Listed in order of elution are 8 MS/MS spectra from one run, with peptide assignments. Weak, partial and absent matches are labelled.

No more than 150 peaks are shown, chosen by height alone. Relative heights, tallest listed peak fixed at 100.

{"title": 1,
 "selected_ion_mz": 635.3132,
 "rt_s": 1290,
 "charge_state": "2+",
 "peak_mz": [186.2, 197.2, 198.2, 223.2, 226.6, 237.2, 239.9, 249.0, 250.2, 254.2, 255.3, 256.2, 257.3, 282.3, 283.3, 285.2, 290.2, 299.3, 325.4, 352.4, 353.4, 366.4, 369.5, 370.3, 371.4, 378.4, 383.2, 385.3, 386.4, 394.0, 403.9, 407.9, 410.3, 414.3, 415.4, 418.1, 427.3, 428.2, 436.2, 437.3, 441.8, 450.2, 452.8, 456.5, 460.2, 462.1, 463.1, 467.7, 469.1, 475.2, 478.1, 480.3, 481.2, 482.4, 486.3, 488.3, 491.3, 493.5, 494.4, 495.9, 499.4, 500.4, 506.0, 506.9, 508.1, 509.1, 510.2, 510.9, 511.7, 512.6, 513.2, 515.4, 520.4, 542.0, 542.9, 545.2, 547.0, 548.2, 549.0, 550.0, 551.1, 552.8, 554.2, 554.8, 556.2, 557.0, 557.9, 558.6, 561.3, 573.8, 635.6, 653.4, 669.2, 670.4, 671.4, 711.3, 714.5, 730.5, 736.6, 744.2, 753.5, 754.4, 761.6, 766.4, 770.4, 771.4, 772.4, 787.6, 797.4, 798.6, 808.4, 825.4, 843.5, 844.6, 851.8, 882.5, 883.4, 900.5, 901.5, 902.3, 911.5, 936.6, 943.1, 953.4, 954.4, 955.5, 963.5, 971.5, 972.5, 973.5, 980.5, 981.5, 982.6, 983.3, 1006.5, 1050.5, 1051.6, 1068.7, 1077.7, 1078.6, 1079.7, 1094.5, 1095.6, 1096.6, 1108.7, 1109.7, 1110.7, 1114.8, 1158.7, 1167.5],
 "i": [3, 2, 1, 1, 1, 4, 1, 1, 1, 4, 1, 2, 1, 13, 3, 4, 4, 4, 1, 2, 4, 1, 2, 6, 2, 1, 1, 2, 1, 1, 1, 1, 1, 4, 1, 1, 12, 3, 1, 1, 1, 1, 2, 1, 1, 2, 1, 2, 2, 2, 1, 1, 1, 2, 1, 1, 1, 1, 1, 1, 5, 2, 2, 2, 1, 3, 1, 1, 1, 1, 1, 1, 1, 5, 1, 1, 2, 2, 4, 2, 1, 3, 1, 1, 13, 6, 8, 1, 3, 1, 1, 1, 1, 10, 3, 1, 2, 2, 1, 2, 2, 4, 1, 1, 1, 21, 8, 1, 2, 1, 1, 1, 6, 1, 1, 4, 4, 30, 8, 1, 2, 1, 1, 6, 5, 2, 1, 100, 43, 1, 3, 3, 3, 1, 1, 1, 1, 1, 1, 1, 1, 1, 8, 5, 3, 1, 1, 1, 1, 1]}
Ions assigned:
971.5	y8
972.5	y8 isotope
900.5	y7
771.4	y6
556.2	y4
282.3	b2-NH3
427.3	y3
670.4	y5
901.5	y7 isotope
1095.6	b9
772.4	y6 isotope
370.3	b3
843.5	b7
953.4	y8-H2O
1096.6	b9 isotope
499.4	b4
290.2	y2
882.5	y7-H2O
299.3	b2
754.4	y6-NH3
353.4	b3-NH3
671.4	y5 isotope
980.5	b8
428.2	y3 isotope
352.4	b3-H2O
714.5	b6
500.4	b4 isotope
371.4	b3 isotope
844.6	b7 isotope
Likeliest peptide: LK(+57.02)AETNEHDR 70%; or none of these 30%

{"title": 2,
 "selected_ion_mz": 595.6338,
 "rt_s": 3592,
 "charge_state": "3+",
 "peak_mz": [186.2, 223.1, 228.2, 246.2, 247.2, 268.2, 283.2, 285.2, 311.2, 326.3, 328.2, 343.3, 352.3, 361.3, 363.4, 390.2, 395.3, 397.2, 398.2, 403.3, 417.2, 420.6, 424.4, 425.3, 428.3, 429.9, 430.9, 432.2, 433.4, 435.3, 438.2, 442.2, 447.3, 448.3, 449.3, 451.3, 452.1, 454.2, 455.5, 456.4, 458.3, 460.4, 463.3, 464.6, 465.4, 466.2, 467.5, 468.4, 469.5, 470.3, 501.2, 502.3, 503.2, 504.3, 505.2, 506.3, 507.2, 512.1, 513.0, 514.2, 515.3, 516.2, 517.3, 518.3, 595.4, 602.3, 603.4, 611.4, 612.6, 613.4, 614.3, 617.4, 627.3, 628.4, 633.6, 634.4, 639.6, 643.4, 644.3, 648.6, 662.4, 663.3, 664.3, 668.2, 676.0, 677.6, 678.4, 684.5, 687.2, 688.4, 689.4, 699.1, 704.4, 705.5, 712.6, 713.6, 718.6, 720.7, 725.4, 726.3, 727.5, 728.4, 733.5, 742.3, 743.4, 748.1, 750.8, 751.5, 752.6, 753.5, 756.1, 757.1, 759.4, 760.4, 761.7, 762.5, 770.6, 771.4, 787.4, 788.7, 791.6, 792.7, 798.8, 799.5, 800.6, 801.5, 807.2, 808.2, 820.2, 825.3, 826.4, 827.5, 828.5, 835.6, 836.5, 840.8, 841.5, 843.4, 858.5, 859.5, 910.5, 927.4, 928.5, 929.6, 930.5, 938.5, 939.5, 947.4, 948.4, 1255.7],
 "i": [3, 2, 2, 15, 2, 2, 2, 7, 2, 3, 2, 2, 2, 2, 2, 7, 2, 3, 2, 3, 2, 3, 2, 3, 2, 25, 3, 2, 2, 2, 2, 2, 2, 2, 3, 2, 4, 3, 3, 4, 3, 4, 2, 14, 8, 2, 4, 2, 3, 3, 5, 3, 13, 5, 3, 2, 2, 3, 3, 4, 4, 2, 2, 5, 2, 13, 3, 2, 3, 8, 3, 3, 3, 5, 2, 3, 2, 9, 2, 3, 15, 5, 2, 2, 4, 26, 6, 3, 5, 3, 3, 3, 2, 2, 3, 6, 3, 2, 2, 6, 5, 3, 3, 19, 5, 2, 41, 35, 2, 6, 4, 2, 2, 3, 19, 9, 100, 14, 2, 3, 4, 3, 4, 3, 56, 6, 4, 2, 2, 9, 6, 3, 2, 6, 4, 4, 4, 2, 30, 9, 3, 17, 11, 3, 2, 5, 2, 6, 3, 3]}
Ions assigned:
770.6	b14^2
800.6	y14^2
750.8	y13^2
858.5	y8
677.6	y12^2
429.9	y8^2
742.3	y13-NH3^2 or y13-H2O^2
927.4	b8
246.2	y2
662.4	y6
464.6	b8^2
928.5	b8 isotope
859.5	y8 isotope
663.3	y6 isotope
186.2	b2
432.2	b4
Likeliest peptide: NAVFHDGK(+58.01)PVTAEDVK 30%; or none of these 70%

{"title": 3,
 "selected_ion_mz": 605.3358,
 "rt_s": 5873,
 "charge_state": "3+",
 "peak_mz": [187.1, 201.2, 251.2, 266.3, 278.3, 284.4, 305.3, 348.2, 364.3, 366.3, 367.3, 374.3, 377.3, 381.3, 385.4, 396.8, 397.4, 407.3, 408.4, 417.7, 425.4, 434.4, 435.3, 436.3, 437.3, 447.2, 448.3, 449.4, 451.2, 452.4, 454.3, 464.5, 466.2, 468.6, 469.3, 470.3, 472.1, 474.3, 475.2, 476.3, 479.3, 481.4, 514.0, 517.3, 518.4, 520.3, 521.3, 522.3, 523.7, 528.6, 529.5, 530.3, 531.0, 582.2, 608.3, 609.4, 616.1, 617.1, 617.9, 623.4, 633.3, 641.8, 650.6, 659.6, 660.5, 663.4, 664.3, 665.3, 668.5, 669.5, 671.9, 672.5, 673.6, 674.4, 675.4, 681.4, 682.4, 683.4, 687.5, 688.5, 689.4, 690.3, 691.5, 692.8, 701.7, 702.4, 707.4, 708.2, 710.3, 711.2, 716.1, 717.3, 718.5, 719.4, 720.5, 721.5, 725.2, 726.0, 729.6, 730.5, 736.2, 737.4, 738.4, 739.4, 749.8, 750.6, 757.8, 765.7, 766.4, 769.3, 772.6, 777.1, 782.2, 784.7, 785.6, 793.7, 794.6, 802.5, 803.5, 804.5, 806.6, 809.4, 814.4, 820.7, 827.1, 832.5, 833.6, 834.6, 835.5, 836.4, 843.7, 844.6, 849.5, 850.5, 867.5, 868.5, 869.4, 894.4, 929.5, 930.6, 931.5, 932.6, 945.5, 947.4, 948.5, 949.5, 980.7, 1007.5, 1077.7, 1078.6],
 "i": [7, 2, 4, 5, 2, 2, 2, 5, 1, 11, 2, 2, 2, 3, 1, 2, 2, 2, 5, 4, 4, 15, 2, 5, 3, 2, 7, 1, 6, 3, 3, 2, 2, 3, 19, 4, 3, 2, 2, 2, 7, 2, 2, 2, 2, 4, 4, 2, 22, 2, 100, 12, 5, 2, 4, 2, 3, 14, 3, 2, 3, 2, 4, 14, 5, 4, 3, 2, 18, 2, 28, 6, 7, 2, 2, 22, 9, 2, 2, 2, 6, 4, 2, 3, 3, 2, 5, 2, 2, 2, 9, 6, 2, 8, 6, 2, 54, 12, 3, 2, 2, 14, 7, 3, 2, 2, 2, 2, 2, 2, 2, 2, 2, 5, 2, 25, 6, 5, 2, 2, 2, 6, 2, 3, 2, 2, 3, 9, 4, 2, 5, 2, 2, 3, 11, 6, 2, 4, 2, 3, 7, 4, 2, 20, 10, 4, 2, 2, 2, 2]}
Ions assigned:
529.5	y13^3
725.2	y12^2
793.7	y13^2
681.4	y6
523.7	y13-H2O^3 or y13-NH3^3
947.4	b8
469.3	y4
668.5	y11^2
434.4	y7^2
659.6	y11-H2O^2
737.4	b6
617.1	b10^2
366.3	b3
867.5	y7
948.5	b8 isotope
834.6	b14^2
716.1	y12-H2O^2
682.4	y6 isotope
719.4	b6-H2O
738.4	b6 isotope
479.3	b4
868.5	y7 isotope
470.3	y4 isotope
608.3	b5
201.2	a2
367.3	b3 isotope
Likeliest peptide: DIHLEEPIK(+58.01)VLGQHK 75%; or none of these 25%

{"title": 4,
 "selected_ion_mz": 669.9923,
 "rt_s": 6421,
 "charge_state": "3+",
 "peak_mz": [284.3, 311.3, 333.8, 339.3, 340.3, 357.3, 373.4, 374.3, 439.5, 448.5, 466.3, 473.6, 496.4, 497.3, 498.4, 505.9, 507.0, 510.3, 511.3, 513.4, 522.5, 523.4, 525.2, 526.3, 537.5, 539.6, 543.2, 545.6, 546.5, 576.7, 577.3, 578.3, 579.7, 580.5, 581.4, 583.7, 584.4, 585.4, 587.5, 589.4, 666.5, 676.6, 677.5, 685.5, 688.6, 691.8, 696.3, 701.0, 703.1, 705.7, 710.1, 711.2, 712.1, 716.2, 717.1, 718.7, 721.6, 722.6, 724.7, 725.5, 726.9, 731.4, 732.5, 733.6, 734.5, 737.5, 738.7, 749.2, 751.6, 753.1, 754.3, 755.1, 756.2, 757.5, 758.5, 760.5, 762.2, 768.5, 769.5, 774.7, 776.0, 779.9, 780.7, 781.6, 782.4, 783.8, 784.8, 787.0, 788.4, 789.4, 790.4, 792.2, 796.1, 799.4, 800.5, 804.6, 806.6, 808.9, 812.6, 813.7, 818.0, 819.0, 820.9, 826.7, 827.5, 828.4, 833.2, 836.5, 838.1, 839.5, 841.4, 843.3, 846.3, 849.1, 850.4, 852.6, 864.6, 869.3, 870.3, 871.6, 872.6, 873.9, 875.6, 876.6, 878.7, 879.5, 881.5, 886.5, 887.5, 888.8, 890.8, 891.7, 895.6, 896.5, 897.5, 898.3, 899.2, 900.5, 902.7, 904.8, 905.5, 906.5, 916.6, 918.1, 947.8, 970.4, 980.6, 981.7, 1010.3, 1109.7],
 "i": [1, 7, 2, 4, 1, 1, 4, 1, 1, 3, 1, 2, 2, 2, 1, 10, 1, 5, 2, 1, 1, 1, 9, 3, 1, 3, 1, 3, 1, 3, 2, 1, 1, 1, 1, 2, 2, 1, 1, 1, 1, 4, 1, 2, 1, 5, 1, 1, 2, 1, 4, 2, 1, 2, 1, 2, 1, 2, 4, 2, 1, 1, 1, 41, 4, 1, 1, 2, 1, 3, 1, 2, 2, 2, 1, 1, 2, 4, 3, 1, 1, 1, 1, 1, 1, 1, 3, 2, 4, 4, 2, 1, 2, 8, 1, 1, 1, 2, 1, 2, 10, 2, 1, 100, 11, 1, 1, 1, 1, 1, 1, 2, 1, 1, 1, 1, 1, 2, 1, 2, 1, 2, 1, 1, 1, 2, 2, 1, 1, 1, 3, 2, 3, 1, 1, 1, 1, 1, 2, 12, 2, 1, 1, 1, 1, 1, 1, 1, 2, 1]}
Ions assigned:
826.7	y14^2
733.6	y13^2
904.8	y16^2
505.9	y9^2
525.2	b5-H2O
510.3	y4
373.4	y3
676.6	y12^2
339.3	b4-H2O
526.3	b5-H2O isotope
881.5	b8-H2O
374.3	y3 isotope
Likeliest peptide: EAGVWNELVN(+0.98)NDGVHPTR 65%; or EAGVWNELVNN(+0.98)DGVHPTR 25%

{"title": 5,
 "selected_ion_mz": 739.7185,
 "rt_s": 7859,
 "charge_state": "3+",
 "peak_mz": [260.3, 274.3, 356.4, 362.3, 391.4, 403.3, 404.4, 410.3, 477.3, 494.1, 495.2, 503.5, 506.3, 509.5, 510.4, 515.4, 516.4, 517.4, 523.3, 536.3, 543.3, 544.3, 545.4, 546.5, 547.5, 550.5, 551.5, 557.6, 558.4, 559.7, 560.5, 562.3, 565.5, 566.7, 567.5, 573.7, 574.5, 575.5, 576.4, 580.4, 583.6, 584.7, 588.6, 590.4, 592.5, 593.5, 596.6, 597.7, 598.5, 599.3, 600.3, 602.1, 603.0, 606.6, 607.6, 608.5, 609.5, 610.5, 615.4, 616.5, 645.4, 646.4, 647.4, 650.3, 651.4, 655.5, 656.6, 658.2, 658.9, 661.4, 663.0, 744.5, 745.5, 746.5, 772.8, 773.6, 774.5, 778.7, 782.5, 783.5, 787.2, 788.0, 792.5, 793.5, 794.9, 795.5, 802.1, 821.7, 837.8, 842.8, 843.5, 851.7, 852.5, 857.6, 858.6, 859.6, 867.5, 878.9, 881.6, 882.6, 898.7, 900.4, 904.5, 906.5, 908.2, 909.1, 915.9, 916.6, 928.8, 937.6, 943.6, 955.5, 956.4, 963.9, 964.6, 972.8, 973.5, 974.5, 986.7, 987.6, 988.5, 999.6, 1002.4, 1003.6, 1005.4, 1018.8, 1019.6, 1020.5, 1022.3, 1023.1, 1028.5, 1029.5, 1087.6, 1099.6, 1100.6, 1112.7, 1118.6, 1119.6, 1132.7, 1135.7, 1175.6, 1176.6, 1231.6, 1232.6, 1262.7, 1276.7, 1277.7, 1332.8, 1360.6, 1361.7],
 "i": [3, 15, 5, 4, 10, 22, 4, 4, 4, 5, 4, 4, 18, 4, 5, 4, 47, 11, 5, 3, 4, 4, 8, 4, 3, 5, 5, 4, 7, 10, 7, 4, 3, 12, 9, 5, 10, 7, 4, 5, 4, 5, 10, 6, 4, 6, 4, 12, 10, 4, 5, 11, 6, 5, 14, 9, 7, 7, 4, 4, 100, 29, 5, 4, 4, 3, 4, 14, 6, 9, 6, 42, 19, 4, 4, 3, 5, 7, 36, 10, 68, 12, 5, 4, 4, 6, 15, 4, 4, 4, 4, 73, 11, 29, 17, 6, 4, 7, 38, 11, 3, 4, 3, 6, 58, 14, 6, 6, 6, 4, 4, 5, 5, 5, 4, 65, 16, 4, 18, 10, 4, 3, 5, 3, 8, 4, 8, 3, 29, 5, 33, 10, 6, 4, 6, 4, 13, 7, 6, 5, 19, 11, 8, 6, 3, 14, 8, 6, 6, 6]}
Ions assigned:
645.4	y5
851.7	b14^2
787.2	b13^2
972.8	b16^2
908.2	b15^2
516.4	y4
744.5	y6
1022.3	b17^2
857.6	y7
646.4	y5 isotope
403.3	y3
745.5	y6 isotope
986.7	y8
858.6	y7 isotope
274.3	y2
1118.6	b9
517.4	y4 isotope
559.7	b9^2
987.6	y8 isotope
1231.6	b10
1005.4	b8
1119.6	b9 isotope
1360.6	b11
1232.6	b10 isotope
1361.7	b11 isotope
1099.6	y9
362.3	b3
404.4	y3 isotope
Likeliest peptide: VDM(+15.99)VDDK(+57.02)ELLELVELEVR 55%; or VDM(+15.99)VD(+57.02)DKELLELVELEVR 5%; or VDM(+15.99)VDD(+57.02)KELLELVELEVR 5%; or none of these 35%

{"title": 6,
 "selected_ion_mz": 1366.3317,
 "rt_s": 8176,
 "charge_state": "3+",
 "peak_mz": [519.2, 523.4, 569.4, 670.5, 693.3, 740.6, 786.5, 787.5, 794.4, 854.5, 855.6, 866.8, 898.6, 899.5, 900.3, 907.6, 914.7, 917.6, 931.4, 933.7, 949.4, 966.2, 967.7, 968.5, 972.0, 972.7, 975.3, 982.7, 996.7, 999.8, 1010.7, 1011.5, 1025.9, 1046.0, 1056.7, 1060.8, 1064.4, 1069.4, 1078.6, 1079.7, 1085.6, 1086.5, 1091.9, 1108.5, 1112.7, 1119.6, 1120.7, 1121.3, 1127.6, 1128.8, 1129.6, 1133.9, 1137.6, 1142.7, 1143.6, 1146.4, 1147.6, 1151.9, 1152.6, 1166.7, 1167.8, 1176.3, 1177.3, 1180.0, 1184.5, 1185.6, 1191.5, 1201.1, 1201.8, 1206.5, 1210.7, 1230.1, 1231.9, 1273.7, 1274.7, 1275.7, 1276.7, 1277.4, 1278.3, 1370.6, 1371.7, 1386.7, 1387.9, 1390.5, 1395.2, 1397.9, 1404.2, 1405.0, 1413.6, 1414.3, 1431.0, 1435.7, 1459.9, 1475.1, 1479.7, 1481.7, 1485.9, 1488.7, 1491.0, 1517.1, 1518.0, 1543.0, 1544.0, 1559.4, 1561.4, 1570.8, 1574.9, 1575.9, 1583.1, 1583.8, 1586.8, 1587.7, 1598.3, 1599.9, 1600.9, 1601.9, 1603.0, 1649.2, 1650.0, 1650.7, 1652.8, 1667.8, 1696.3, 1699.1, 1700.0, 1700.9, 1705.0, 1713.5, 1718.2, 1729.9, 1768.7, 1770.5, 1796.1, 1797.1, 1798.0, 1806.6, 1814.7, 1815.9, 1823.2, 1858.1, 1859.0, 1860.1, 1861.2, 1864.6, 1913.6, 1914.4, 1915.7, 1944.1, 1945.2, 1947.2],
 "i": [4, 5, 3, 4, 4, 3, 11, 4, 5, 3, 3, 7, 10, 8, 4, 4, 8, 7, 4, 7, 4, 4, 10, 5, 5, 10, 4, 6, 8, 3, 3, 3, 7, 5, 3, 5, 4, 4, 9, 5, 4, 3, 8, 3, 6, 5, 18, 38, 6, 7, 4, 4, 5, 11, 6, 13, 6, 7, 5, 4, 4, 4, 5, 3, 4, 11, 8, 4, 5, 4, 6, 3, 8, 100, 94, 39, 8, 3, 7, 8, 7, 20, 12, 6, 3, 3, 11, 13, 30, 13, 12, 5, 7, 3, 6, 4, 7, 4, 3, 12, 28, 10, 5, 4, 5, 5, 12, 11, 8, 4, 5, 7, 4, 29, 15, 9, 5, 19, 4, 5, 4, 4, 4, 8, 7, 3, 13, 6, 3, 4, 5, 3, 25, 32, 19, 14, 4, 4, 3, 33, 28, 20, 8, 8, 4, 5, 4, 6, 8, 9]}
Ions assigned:
1273.7	y11
1274.7	y11 isotope
1858.1	b17
1599.9	y15
1859.0	b17 isotope
1796.1	y17
1386.7	y12
1120.7	y21^2
1600.9	y15 isotope
1387.9	y12 isotope
1574.9	y29^2
1543.0	y14
898.6	y17^2
1699.1	y16
1583.1	b30^2
933.7	y8
1700.0	y16 isotope
1485.9	y13
1544.0	y14 isotope
1119.6	y9
949.4	b9
1729.9	b16
1064.4	b10
519.2	y4
Likeliest peptide: GTLTN(+0.98)GEQFDSSYDRGQPAEFPVGGVIPGWTEALQLMK 35%; or GTLTNGEQFDSSYDRGQPAEFPVGGVIPGWTEALQLMK selected as M+1 10%; or GTLTNGEQFDSSYDRGQ(+0.98)PAEFPVGGVIPGWTEALQLMK 10%; or none of these 45%

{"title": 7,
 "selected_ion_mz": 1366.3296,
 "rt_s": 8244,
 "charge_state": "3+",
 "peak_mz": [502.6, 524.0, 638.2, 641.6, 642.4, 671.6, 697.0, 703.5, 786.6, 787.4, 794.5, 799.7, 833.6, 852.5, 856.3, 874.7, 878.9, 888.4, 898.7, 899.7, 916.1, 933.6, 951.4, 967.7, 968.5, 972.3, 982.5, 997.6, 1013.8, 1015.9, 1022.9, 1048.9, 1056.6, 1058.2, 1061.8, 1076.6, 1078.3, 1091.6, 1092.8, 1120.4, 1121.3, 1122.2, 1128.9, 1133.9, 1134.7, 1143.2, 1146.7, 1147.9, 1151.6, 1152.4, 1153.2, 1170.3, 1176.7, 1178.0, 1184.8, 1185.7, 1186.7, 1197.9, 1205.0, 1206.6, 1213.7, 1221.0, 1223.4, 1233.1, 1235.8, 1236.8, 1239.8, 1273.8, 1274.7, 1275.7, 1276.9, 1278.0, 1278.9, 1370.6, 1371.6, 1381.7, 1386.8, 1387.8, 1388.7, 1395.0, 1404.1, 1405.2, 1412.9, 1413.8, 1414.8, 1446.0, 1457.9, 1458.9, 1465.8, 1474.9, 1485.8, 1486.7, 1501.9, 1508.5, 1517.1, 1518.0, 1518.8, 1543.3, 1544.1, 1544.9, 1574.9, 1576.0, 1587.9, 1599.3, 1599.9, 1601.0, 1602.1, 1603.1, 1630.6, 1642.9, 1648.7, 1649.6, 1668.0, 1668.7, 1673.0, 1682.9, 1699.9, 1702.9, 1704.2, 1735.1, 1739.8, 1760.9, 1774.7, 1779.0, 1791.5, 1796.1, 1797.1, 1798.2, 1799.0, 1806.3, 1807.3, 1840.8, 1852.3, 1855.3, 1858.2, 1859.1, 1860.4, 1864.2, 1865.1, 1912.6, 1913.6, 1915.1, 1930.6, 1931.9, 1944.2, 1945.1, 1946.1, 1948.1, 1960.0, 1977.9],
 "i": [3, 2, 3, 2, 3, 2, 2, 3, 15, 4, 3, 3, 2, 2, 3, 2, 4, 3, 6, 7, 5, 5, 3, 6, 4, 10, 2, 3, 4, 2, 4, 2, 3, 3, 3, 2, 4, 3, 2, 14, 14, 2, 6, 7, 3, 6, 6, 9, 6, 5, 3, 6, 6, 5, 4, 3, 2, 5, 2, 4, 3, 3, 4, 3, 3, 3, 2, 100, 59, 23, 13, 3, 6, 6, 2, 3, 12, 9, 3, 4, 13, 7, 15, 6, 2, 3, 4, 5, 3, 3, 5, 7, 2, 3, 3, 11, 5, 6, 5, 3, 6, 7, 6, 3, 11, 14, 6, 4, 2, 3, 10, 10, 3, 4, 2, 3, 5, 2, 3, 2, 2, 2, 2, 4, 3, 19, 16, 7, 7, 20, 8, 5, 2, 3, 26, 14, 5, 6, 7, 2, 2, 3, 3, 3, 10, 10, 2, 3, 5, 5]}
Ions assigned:
1273.8	y11
1274.7	y11 isotope
1806.3	y33^2
1796.1	y17
1797.1	y17 isotope
1412.9	b27^2
1120.4	y21^2
1404.1	b27-H2O^2 or b27-NH3^2
1386.8	y12
1599.9	y15
1518.0	y28^2
972.3	y18^2
1648.7	y30^2
1387.8	y12 isotope
1151.6	b21^2
1176.7	y10
1485.8	y13
1840.8	b17-NH3
933.6	y8
1779.0	y17-NH3
1213.7	y23^2
703.5	y6
Likeliest peptide: GTLTNGEQFDSSYDRGQ(+0.98)PAEFPVGGVIPGWTEALQLMK 45%; or GTLTN(+0.98)GEQFDSSYDRGQPAEFPVGGVIPGWTEALQLMK 30%; or GTLTNGEQ(+0.98)FDSSYDRGQPAEFPVGGVIPGWTEALQLMK 5%; or none of these 20%

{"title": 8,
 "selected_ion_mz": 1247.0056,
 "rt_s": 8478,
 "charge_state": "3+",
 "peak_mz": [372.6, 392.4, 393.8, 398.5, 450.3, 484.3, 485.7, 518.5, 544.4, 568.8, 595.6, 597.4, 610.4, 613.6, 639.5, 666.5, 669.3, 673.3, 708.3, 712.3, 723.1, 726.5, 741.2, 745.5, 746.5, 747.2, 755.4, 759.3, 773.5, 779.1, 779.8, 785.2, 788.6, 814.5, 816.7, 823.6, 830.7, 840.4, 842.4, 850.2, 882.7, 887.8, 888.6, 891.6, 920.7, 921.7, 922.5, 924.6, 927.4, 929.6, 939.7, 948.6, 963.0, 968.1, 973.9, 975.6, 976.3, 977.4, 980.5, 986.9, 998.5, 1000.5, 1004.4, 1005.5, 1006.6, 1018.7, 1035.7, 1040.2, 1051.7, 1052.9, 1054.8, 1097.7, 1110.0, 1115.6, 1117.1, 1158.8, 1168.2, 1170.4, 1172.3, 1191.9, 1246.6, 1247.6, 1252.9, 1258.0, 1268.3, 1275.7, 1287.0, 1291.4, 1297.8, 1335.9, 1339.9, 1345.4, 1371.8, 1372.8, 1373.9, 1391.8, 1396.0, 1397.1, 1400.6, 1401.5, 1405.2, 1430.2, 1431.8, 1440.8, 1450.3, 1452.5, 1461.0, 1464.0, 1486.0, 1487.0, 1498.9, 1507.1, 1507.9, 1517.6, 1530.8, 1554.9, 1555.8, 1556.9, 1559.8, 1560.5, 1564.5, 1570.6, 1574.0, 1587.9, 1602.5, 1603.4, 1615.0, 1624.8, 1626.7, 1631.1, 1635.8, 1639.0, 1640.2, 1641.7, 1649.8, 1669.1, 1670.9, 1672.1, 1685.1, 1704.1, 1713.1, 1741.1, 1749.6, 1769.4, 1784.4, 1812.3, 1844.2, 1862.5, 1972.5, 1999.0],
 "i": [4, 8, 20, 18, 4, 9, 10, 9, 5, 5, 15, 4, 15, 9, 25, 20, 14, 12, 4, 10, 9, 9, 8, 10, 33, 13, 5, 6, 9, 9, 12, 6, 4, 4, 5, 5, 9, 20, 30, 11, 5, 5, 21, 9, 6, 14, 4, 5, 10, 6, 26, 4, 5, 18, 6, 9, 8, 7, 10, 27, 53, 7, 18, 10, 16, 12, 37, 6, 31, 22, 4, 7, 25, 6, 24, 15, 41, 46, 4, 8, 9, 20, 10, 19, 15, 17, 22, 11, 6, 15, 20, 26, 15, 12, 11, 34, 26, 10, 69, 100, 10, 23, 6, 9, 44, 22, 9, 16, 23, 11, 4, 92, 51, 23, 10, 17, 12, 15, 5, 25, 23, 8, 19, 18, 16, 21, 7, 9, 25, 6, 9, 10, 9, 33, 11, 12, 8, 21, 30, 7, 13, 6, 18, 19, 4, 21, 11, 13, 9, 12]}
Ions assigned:
1507.1	y29^2
1400.6	y27^2
998.5	y10-H2O
1450.3	y28^2
1035.7	b18^2
1391.8	y27-H2O^2
1685.1	y32^2
939.7	b8
1287.0	y25^2
840.4	b7
1749.6	y33^2
1556.9	y16
1268.3	b23-H2O^2
745.5	y7
726.5	b6
779.1	y16^2
1115.6	y11
1631.1	b31-H2O^2
823.6	b7-NH3
Likeliest peptide: KIEEIINVIDDIAFQTNLLALN(+0.98)AAVEAARAGEQGK 55%; or KIEEIINVIDDIAFQTNLLALNAAVEAARAGEQ(+0.98)GK 15%; or KIEEIINVIDDIAFQ(+0.98)TNLLALNAAVEAARAGEQGK 5%; or KIEEIINVIDDIAFQTN(+0.98)LLALNAAVEAARAGEQGK 5%; or none of these 20%

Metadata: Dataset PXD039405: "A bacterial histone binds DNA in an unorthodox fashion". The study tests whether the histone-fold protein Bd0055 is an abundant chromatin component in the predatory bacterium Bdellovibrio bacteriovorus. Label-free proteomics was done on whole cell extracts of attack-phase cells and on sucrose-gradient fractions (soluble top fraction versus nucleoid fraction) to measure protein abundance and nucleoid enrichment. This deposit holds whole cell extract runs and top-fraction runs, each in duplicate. The sample was digested using trypsin. Fragment ions were generated by CID. Fragment tolerance: 0.5 m/z.